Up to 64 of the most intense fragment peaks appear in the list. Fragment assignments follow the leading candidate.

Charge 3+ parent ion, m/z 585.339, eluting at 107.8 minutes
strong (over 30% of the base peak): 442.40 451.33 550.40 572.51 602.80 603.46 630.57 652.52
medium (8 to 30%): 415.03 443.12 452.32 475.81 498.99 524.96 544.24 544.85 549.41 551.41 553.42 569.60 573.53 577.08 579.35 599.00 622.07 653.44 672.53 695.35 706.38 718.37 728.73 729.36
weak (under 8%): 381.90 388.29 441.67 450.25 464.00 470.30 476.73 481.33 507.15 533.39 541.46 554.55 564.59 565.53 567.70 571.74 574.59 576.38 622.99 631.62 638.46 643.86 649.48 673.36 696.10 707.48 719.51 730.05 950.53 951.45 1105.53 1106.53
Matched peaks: y1 (451.33), y2 (550.40), y3 (649.48), y4 (706.38), b3 (718.37), b5^2+ (481.33), b6^2+ (524.96), b7 (1105.53), b7^2+ (553.42), b8^2+ (602.80), b9^2+ (652.52), y2-17 (533.39), b7-18^2+ (544.24), precursor-18^3+ (579.35), y1 iso1 (452.32), y2 iso1 (551.41), y4 iso1 (707.48), b3 iso1 (719.51), b7 iso1 (1106.53)
Leading candidate: [TMTpro]-QWVDQSGVVK[TMTpro]
Estimated confidence: 99%
Next best: none
Modified residues: a TMTpro tag on the N-terminus and a TMTpro tag on K10; Molecular formula: C67[13C]14H130N16[15N]4O22; Calculated mass: 1753.0020 Da; Intensity explained: 46%; Backbone bonds with an ion: 6 of 9; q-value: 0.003; Protein: Transcription initiation factor TFIID subunit 2 (TAF2, Q6P1X5); Residues: 521-530; Protein's organism: Homo sapiens; Observed mass: 1752.995 Da

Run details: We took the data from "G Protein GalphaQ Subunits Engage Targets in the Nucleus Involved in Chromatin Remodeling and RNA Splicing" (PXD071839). Species of origin: Homo sapiens. Sample conditions: strain: HEK293A; material: cells; extract: streptavidin pulldown of biotinylated proteins; multiplexed conditions: Galphaq(Q209L)-TurboID, Galphaq(wild type)-TurboID, TurboID-CaaX control. Enzymatic digestion was performed using trypsin. Acquired on Orbitrap Fusion with CID. Low-resolution MS/MS; allow 0.5 m/z on fragment masses.